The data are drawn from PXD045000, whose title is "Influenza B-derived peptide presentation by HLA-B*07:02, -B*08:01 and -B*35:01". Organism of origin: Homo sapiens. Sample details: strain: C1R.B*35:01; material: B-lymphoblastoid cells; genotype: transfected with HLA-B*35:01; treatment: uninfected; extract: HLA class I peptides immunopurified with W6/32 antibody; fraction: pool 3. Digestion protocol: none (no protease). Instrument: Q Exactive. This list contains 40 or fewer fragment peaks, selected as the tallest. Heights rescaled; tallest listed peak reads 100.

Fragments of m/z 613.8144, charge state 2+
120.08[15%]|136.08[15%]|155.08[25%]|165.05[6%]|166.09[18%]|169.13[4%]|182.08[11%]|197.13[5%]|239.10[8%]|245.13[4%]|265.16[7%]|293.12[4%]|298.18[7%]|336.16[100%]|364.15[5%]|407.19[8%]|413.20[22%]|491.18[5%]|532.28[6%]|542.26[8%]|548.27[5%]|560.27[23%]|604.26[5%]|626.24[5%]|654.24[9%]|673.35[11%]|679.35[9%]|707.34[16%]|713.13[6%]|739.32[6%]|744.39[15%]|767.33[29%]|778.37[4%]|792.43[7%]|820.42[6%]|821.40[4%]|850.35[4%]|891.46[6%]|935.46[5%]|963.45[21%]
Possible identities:
1. FPVTDFIAPGY - 99%
Mass error: +10.0 ppm
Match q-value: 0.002
Source protein: Bromodomain-containing protein 7 (BRD7, Q9NPI1)
Residues: 158-168
Organism: Homo sapiens
Measured neutral mass: 1225.614 Da
Order taken from the database: F1-P2, V3-D5
Interpreted peaks:
ion	m/z
y(1) +Y	182.08
y(2) +G	239.10
y(3) +P	336.16
y(4) +A	407.19
b(2) +FP	245.13
b(5) +VTD	560.27
b(6) +F	707.34
b(7) +I	820.42
b(8) +A	891.46
b(5)-H2O	542.26
a(5)	532.28
a(6)	679.35
a(7)	792.43
int. PG	155.08
int. PV-CO	169.13
int. PV	197.13
int. PVT	298.18
int. TDF	364.15
int. PVTD	413.20
int. PVTDFI	673.35
imm(Y)	136.08